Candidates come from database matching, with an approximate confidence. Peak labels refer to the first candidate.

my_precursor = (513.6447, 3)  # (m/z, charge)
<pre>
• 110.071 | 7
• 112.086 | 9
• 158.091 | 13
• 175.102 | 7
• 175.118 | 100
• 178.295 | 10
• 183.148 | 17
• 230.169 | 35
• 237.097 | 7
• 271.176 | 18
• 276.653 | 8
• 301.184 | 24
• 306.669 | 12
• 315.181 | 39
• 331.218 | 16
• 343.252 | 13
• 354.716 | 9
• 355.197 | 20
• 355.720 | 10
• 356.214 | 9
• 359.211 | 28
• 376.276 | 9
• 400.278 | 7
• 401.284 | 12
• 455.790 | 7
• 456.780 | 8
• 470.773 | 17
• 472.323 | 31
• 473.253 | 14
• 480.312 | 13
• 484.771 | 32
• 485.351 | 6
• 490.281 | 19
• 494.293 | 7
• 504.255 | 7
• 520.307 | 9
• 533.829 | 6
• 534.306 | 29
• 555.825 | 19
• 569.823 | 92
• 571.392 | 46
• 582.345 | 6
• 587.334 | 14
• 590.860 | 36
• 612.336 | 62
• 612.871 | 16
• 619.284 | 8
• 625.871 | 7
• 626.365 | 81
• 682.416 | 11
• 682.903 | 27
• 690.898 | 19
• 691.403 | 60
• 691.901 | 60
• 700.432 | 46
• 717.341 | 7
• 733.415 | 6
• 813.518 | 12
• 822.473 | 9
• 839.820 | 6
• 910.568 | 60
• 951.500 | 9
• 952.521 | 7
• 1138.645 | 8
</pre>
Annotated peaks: 112.086 -> imm. R-NH3, 158.091 -> y(1)-NH3, 175.118 -> y(1), 230.169 -> tag ion, 271.176 -> y(2)-NH3, 306.669 -> b(3)-NH3^2, 315.181 -> b(3)^2, 331.218 -> a(1), 355.197 -> b(4)-NH3^2, 359.211 -> b(1), 401.284 -> y(3), 455.790 -> y(8)^2, 472.323 -> y(4), 473.253 -> b(2), 484.771 -> b(6)^2, 534.306 -> b(7)^2, 569.823 -> b(8)^2, 571.392 -> y(5), 582.345 -> y(10)-NH3^2, 590.860 -> y(10)^2, 612.336 -> b(3)-NH3, 626.365 -> b(9)^2, 682.416 -> y(6)-H2O, 682.903 -> b(10)^2, 700.432 -> y(6), 813.518 -> y(7), 822.473 -> b(5)-NH3, 910.568 -> y(8), 951.500 -> b(6)-NH3, 1138.645 -> b(8)
Ranked matches:
  (tmt)-ENRPLEVALLR - 99%
Modified residues: a TMT 6/10/11-plex tag on the N-terminus; Chemical formula: C65[13C]4H120N19[15N]O19; Theoretical neutral mass: 1537.9143 Da; Error: -1.3 ppm; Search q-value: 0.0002; Neutral mass: 1537.912 Da; Order not shown by the fragments: none

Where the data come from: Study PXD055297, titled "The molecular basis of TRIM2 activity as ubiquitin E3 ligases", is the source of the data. Species in the dataset: Homo sapiens and Mus musculus. Recorded for this sample: method: TMT isobaric labelling, high pH reversed-phase fractionation, nanoLC-MS/MS DDA; fraction: fraction 10. Protease used: trypsin. Precursors were fragmented using HCD.